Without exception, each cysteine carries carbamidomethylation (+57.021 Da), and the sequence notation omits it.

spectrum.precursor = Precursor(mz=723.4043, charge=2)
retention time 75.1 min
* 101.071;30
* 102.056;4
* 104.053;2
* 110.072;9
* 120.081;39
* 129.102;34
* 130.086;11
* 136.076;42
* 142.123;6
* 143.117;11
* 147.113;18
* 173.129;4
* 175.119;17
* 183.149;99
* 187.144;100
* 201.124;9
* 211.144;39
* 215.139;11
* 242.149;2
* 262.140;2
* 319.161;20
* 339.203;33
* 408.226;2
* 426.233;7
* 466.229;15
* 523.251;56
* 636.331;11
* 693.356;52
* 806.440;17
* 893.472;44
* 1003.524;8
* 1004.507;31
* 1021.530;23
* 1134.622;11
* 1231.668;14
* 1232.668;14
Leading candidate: TIPLQSLGIGFGDK
Conf.: 0.99
Lower-ranked matches: -
Mods: none; Calculated monoisotopic mass: 1444.7926 Da; Error: +1.0 ppm; Matched intensity: 89%; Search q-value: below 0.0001; Neutral mass: 1444.794 Da
What each peak is:
* 101.071;30 <Imm-Q>
* 102.056;4 <?>
* 104.053;2 <?>
* 110.072;9 <?>
* 120.081;39 <Imm-F>
* 129.102;34 <y1-H2O+>
* 130.086;11 <y1-NH3+>
* 136.076;42 <?>
* 142.123;6 <?>
* 143.117;11 <?>
* 147.113;18 <y1+>
* 173.129;4 <int SL-CO>
* 175.119;17 <?>
* 183.149;99 <int IP-CO>
* 187.144;100 <a2+>
* 201.124;9 <int SL>
* 211.144;39 <int IP>
* 215.139;11 <b2+>
* 242.149;2 <int LQ>
* 262.140;2 <y2+>
* 319.161;20 <y3+>
* 339.203;33 <int PLQ>
* 408.226;2 <?>
* 426.233;7 <int PLQS>
* 466.229;15 <y4+>
* 523.251;56 <y5+>
* 636.331;11 <y6+>
* 693.356;52 <y7+>
* 806.440;17 <y8+>
* 893.472;44 <y9+>
* 1003.524;8 <y10-H2O+>
* 1004.507;31 <y10-NH3+>
* 1021.530;23 <y10+>
* 1134.622;11 <y11+>
* 1231.668;14 <y12+>
* 1232.668;14 <y12+ 13C>

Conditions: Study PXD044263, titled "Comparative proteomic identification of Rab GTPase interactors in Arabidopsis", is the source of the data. The sample was sourced from Arabidopsis thaliana. Digestion of the proteins employed trypsin. The data come from Q Exactive.